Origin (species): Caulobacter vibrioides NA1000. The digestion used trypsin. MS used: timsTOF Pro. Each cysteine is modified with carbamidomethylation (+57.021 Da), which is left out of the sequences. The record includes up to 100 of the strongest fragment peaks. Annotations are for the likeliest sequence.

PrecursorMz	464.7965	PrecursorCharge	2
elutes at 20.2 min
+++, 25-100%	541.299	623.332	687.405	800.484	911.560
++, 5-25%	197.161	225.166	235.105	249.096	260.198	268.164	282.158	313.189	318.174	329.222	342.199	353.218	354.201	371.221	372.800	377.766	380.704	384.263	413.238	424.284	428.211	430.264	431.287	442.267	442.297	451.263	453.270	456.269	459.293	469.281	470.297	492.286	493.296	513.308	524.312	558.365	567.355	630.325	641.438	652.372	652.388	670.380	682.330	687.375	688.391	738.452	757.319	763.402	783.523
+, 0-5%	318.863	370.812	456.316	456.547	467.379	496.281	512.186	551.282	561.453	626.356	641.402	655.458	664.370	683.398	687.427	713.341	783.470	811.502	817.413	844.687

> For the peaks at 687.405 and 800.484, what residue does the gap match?
The interval measures 113.079 and matches leucine or isoleucine (L/I), residue mass 113.084.

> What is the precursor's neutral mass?
927.578 Da = 2 × (m/z − 1.00728).

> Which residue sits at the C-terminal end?
Residue: lysine (K).

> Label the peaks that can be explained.
260.20 is y2; 558.37 is y5; 687.41 is y6; 800.48 is y7; 371.22 is b3; 442.27 is b4; 513.31 is b5; 470.30 is y4-NH3; 670.38 is y6-NH3; 783.47 is y7-NH3; 353.22 is b3-H2O; 354.20 is b3-NH3; 496.28 is b5-NH3; 652.37 is b6-NH3

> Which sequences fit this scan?
KLEAARLK, probability 90%

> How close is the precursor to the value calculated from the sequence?
The m/z should be 464.8006 in theory, so the error is -8.7 ppm.

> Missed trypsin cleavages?
It contains 2, located after K1 and R6.

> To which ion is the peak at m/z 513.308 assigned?
That peak, m/z 513.308, is b5: the first 5 residues (KLEAA), charge 1+.